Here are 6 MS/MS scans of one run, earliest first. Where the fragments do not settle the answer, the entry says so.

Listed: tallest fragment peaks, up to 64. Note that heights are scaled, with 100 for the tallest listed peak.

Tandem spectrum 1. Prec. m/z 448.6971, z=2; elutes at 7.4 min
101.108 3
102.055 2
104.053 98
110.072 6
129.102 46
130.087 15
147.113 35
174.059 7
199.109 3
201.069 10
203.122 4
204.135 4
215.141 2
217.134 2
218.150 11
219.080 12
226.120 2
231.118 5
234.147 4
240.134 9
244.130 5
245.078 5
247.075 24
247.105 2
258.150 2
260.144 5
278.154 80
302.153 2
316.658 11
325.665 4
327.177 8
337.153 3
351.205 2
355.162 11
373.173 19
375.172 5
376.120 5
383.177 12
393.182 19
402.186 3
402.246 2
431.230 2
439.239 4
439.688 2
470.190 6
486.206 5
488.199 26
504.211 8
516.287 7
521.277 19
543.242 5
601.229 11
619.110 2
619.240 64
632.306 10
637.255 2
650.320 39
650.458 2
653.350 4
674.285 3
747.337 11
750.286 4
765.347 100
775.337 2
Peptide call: MDEKDMK
P(correct): 95%
Alternative assignments: none
Modified residues: none
Chemical formula: C35H61N9O14S2
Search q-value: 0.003
Protein's organism: Methanococcus maripaludis
Identified fragments: 147.113 (y1 +K); 278.154 (y2 +M); 393.182 (y3 +D); 521.277 (y4 +K); 650.320 (y5 +E); 325.665 (y5++); 765.347 (y6 +D); 383.177 (y6++); 247.075 (b2 +MD); 376.120 (b3 +E); 504.211 (b4 +K); 619.240 (b5 +D); 750.286 (b6 +M); 129.102 (y1-H2O); 130.087 (y1-NH3); 260.144 (y2-H2O); 375.172 (y3-H2O); 632.306 (y5-H2O); 316.658 (y5-H2O++); 747.337 (y6-H2O); 486.206 (b4-H2O); 601.229 (b5-H2O); 219.080 (a2); 439.688 (precursor-H2O++); 244.130 (internal KD); 245.078 (internal DE); 355.162 (internal DEK-H2O); 373.173 (internal DEK); 488.199 (internal DEKD); 101.108 (K immonium); 102.055 (E immonium); 104.053 (M immonium)

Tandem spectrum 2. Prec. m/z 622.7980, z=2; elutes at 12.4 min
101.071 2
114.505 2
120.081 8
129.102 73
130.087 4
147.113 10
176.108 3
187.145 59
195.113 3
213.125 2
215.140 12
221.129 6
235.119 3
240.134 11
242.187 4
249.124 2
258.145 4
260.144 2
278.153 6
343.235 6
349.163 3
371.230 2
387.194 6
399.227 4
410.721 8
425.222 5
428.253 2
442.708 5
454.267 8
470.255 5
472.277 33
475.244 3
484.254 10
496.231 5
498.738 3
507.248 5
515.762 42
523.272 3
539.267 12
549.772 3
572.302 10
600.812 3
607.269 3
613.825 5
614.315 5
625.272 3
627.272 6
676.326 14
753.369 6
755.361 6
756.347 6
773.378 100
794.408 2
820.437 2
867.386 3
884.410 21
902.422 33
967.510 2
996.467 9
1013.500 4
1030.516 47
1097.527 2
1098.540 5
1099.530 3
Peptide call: FTSDFEENKK
P(correct): 50%
Alternative assignments: none
Identified fragments: 147.113 (y1 +K); 794.408 (y6); 996.467 (y8 +SD); 498.738 (y8++); 249.124 (b2 +FT); 129.102 (y1-H2O); 130.087 (y1-NH3); 221.129 (a2); 120.081 (F immonium)
Likely co-fragmented peptide: TLKEPHNFMK, 2+, precursor 622.83. Ions: 215.140 (b2); 278.153 (y2); 343.235 (b3); 425.222 (y3); 472.277 (b4); 539.267 (y4); 676.326 (y5); 773.378 (y6); 820.437 (b7); 902.422 (y7); 967.510 (b8); 1030.516 (y8); 1098.540 (b9)

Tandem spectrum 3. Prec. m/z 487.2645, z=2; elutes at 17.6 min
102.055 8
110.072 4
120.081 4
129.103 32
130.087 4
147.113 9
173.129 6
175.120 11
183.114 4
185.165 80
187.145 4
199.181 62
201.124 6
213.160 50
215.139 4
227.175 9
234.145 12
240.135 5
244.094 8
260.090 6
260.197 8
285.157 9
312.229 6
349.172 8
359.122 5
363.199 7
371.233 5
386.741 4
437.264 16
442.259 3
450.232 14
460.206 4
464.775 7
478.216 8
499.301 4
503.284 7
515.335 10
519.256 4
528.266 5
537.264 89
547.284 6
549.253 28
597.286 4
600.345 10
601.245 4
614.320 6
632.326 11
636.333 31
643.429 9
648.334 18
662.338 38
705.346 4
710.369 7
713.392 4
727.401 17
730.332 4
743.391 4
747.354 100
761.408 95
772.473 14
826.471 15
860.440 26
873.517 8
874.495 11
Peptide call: LIDENELK
P(correct): 98%
Alternative assignments: none
Modified residues: none
Chemical formula: C42H72N10O16
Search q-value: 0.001
Protein's organism: Methanococcus maripaludis
Identified fragments: 147.113 (y1 +K); 260.197 (y2 +L); 503.284 (y4 +NE); 632.326 (y5 +E); 747.354 (y6 +D); 860.440 (y7 +I); 227.175 (b2 +LI); 129.103 (y1-H2O); 130.087 (y1-NH3); 371.233 (y3-H2O); 614.320 (y5-H2O); 730.332 (y6-NH3); 199.181 (a2); 359.122 (internal DEN); 102.055 (E immonium)
Likely co-fragmented peptide: VIVLAEDSK, 2+, precursor 487.28. Ions: 213.160 (b2); 234.145 (y2); 312.229 (b3); 349.172 (y3); 478.216 (y4); 549.253 (y5); 662.338 (y6); 761.408 (y7); 874.495 (y8)

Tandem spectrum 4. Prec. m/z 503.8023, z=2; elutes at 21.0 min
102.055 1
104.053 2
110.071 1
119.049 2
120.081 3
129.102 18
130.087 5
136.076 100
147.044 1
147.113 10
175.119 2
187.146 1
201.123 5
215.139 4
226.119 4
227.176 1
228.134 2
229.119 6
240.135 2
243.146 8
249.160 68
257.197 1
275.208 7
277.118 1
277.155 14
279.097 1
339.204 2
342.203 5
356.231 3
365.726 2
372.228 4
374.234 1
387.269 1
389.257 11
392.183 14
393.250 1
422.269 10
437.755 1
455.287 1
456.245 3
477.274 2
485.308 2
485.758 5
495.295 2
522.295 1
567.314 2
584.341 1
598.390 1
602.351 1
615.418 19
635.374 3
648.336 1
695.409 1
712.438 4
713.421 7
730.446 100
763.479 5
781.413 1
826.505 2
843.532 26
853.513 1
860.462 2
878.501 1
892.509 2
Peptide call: YLDILNKK
P(correct): 85%
Alternative assignments: none
Modified residues: none
Chemical formula: C47H79N11O13
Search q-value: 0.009
Protein's organism: Methanococcus maripaludis
Identified fragments: 147.113 (y1 +K); 275.208 (y2 +K); 615.418 (y5 +ILN); 730.446 (y6 +D); 365.726 (y6++); 843.532 (y7 +L); 422.269 (y7++); 277.155 (b2 +YL); 392.183 (b3 +D); 129.102 (y1-H2O); 130.087 (y1-NH3); 257.197 (y2-H2O); 372.228 (y3-NH3); 485.308 (y4-NH3); 598.390 (y5-NH3); 712.438 (y6-H2O); 713.421 (y6-NH3); 826.505 (y7-NH3); 249.160 (a2); 201.123 (internal LD-CO); 227.176 (internal IL); 228.134 (internal LN); 229.119 (internal LD); 243.146 (internal NK); 342.203 (internal LDI); 356.231 (internal LNK); 455.287 (internal LDIL); 456.245 (internal DILN); 136.076 (Y immonium)

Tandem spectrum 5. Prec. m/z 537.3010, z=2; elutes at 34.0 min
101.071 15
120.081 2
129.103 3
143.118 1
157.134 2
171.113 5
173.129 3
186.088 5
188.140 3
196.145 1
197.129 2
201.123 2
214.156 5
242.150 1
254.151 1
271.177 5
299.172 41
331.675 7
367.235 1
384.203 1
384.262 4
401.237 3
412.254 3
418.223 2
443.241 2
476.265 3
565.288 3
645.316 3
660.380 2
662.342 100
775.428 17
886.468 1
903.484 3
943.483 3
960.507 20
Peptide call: IGQIPFRGW
P(correct): 98%
Alternative assignments: none
Modified residues: none
Chemical formula: C52H76N14O11
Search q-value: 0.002
Protein's organism: Methanococcus maripaludis
Identified fragments: 418.223 (y3 +RGW); 565.288 (y4 +F); 662.342 (y5 +P); 331.675 (y5++); 775.428 (y6 +I); 903.484 (y7 +Q); 960.507 (y8 +G); 171.113 (b2 +IG); 299.172 (b3 +Q); 412.254 (b4 +I); 645.316 (y5-NH3); 943.483 (y8-NH3); 143.118 (a2); 271.177 (a3); 384.262 (a4); 186.088 (internal GQ); 214.156 (internal QI-CO); 242.150 (internal QI); 101.071 (Q immonium); 120.081 (F immonium)

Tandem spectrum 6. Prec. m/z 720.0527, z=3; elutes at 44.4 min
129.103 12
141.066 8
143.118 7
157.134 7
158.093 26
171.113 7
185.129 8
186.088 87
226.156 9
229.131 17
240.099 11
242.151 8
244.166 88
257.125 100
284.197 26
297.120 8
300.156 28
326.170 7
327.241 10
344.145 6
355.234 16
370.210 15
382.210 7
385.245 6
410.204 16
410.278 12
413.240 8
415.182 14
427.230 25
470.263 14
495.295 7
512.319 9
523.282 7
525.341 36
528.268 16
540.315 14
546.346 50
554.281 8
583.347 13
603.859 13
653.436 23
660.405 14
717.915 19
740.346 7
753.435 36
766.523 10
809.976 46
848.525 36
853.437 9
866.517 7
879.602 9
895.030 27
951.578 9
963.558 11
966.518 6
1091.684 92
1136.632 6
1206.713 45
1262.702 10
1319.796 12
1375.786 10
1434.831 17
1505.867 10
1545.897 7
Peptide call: no confident match
Some peaks fit a peptide that may have been co-isolated: NAALGILADIDPDLIKPAIPK, 3+, precursor 720.09. Ions: 186.088 (b2); 244.166 (y2); 257.125 (b3); 370.210 (b4); 427.230 (b5); 525.341 (y5); 540.315 (b6); 653.436 (y6); 766.523 (y7); 879.602 (y8); 1091.684 (y10); 1206.713 (y11); 1319.796 (y12); 1505.867 (y14)

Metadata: The study's record names Nitratidesulfovibrio vulgaris str. Hildenborough and Methanococcus maripaludis S2. Peptides were generated by digestion with trypsin. Fragment spectra were generated by HCD and measured on Orbitrap Exploris 480.